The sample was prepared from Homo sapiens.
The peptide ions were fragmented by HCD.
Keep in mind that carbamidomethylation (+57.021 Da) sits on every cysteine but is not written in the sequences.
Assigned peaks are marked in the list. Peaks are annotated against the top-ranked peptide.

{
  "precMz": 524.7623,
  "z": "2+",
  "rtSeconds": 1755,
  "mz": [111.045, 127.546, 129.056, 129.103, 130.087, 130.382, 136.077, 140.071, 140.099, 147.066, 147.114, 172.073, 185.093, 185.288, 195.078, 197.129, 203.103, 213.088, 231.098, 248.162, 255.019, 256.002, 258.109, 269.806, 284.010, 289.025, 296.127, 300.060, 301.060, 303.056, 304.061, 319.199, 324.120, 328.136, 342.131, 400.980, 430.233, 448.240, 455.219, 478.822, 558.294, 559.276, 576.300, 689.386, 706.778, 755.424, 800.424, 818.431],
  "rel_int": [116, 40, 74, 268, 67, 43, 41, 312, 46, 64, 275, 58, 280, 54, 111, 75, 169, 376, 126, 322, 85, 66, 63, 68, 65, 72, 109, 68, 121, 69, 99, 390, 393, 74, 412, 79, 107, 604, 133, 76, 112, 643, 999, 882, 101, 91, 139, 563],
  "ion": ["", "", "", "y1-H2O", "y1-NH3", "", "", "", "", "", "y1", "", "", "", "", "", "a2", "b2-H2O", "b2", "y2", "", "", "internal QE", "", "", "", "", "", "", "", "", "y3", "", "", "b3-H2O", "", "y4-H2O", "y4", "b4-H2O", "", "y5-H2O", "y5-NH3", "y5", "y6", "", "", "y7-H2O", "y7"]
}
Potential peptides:
1. ETELQEATK [99%]
Modified residues: none | Elemental formula: C43H73N11O19 | Cleavages seen: 7 of 8 | From protein: N-myc-interactor (NMI, Q13287) | Species: Homo sapiens | Precursor neutral mass: 1047.510 Da | Stretches of unproven order: E1-T2